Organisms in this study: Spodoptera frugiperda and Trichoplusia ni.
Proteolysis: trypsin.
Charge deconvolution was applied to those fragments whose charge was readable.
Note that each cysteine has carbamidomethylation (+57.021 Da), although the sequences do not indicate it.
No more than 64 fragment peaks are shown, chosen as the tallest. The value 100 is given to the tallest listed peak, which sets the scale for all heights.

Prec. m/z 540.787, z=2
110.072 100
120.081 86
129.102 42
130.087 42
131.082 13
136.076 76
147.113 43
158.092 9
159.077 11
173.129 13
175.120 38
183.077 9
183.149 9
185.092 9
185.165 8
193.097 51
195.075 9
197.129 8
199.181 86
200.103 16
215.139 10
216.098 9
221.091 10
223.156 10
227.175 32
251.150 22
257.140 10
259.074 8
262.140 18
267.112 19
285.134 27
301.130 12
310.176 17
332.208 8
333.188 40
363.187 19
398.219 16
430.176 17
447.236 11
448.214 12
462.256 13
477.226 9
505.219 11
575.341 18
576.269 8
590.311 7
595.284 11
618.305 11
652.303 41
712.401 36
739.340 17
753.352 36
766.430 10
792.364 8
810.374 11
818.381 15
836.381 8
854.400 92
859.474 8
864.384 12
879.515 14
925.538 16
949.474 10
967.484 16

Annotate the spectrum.
854.400	y8
120.081	immonium F
199.181	a2
652.303	y6
333.188	y3
175.120	y1
753.352	y7
227.175	b2
967.484	y9
448.214	y4
595.284	y5
949.474	y9-H2O
158.092	y1-NH3
836.381	y8-H2O

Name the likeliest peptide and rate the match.
ILTTGFDSAR
Confidence in the match: 0.99
Close rivals: none

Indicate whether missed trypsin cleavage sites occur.
No site was missed.

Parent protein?
Coronin (SFRICE_010396, A0A2H1UZY6, Spodoptera frugiperda), residues 389 to 398 (other genes whose proteins hold it: 3).